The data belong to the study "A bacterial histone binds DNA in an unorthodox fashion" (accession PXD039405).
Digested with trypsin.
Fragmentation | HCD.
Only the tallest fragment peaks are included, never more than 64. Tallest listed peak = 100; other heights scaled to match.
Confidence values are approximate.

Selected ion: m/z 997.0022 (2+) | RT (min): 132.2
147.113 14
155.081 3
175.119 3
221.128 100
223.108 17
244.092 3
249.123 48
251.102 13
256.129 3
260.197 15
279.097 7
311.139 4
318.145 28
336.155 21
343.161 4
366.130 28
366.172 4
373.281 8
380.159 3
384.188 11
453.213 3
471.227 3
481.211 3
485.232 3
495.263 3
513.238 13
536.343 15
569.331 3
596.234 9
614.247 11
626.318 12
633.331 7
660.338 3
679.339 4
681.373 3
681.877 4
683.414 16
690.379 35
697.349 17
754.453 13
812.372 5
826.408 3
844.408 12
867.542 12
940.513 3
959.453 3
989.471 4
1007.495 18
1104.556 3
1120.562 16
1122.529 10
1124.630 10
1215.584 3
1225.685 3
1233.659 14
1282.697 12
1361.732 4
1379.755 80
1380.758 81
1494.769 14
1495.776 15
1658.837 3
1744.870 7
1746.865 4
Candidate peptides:
1) TFSYDPGTQELAFYIIK: 99%
Theoretical neutral mass: 1991.9880 Da | Mass error: +0.9 ppm | Bond coverage: 14 of 16 | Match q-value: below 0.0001 | Neutral mass: 1991.990 Da | Residues the ladder does not order: T1-F2, Q9-E10
Fragment matches:
mz,ion
147.113,y1
155.081,PG internal
221.128,a2
223.108,SY-CO internal
249.123,b2
251.102,SY internal
256.129,PGT internal
260.197,y2
279.097,YD internal
311.139,FY internal
318.145,b3-H2O
336.155,b3
366.130,SYD internal
373.281,y3
384.188,PGTQ internal
481.211,b4-H2O
495.263,LAFY internal
536.343,y4
596.234,b5-H2O
614.247,b5
626.318,PGTQEL internal
633.331,y11-NH3++
681.373,y12-H2O++
681.877,y12-NH3++
683.414,y5
690.379,y12++
754.453,y6
867.542,y7
1124.630,y9
1225.685,y10
1282.697,y11
1361.732,y12-H2O
1379.755,y12
1380.758,y12 13C
1494.769,y13
1495.776,y13 13C
1744.870,y15